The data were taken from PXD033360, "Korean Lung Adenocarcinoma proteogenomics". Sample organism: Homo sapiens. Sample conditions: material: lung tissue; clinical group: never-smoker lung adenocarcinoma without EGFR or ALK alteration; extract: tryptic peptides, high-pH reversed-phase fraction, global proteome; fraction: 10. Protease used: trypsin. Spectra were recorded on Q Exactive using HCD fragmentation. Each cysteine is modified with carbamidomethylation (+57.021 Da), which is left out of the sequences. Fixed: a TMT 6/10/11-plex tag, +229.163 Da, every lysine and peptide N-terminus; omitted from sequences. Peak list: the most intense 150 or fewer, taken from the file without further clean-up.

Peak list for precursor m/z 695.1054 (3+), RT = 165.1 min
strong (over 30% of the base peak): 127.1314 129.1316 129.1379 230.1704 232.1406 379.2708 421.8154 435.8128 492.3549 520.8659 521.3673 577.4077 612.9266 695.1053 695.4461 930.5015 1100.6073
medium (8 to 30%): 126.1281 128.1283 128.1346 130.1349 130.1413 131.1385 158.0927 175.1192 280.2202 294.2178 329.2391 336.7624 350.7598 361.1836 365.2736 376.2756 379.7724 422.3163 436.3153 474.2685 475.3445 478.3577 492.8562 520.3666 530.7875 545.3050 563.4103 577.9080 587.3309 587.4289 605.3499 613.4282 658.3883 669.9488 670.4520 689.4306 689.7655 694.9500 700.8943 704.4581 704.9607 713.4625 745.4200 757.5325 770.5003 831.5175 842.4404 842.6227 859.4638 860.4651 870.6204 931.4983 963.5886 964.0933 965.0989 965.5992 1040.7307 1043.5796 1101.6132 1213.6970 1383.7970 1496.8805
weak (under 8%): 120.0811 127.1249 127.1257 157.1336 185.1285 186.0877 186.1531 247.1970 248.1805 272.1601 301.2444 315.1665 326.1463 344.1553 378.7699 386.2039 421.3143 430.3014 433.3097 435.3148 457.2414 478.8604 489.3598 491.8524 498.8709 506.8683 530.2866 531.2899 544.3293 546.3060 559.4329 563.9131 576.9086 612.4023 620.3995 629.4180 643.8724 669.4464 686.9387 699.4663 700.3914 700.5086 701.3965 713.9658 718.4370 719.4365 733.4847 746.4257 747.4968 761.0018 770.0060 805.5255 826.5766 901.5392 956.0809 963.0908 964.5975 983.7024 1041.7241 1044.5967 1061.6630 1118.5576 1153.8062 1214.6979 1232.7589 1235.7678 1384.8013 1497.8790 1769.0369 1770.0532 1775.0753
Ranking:
#1 KLGLLGLANSLAIEGR	0.99
Modified residues: only the fixed ones; Mass error: +0.6 ppm; Matched intensity: 72%; Cleavages seen: 15 of 15; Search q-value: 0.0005; Organism: Homo sapiens; Residues whose order the peaks leave open: none
Fragment ions:
m/z 520.8659: b6(2+)
m/z 695.4461: p(3+) isotope
m/z 435.8128: b4(2+)
m/z 695.1053: p(3+)
m/z 379.2708: b3(2+)
m/z 127.1314: reporter
m/z 129.1379: reporter
m/z 232.1406: y2
m/z 1100.6073: y11
m/z 230.1704: intact tag
m/z 129.1316: reporter
m/z 577.4077: b7(2+)
m/z 930.5015: y9
m/z 492.3549: b5(2+)
m/z 521.3673: b6(2+) isotope
m/z 612.9266: b8(2+)
m/z 128.1283: reporter
m/z 859.4638: y8
m/z 126.1281: reporter
m/z 130.1349: reporter
m/z 669.9488: b9(2+)
m/z 130.1413: reporter
m/z 713.4625: b10(2+)
m/z 545.3050: y5
m/z 128.1346: reporter
m/z 1213.6970: y12
m/z 745.4200: y7
m/z 131.1385: reporter
m/z 704.4581: b10-H2O(2+)
m/z 294.2178: b1(2+)
m/z 492.8562: b5(2+) isotope
m/z 175.1192: y1
m/z 658.3883: y6
m/z 1383.7970: y14
m/z 436.3153: b4(2+) isotope
m/z 870.6204: b4
m/z 670.4520: b9(2+) isotope
m/z 474.2685: y4
m/z 1043.5796: y10
m/z 379.7724: b3(2+) isotope
m/z 350.7598: b2(2+)
m/z 587.4289: b1
m/z 577.9080: b7(2+) isotope
m/z 757.5325: b3
m/z 1101.6132: y11 isotope
m/z 1040.7307: b6
m/z 613.4282: b8(2+) isotope
m/z 860.4651: y8 isotope
m/z 931.4983: y9 isotope
m/z 1496.8805: y15
m/z 842.6227: a4
m/z 704.9607: b10-H2O(2+) isotope
m/z 361.1836: y3
m/z 689.7655: p-NH3(3+) isotope
m/z 158.0927: y1-NH3
m/z 842.4404: y8-NH3
m/z 689.4306: p-NH3(3+)
m/z 713.9658: b10(2+) isotope
m/z 983.7024: b5
m/z 1214.6979: y12 isotope
m/z 457.2414: y4-NH3
m/z 546.3060: y5 isotope
m/z 1497.8790: y15 isotope
m/z 761.0018: b11-H2O(2+)
m/z 770.0060: b11(2+)
m/z 344.1553: y3-NH3
m/z 127.1257: reporter
m/z 157.1336: int LA-CO
m/z 315.1665: int NSL
m/z 127.1249: reporter
m/z 805.5255: b12(2+)
m/z 272.1601: int SLA
m/z 746.4257: y7 isotope
m/z 559.4329: a1
m/z 185.1285: int LA
m/z 186.0877: int AN
m/z 1384.8013: y14 isotope
m/z 386.2039: int LANS
m/z 700.5086: b2
m/z 1153.8062: b7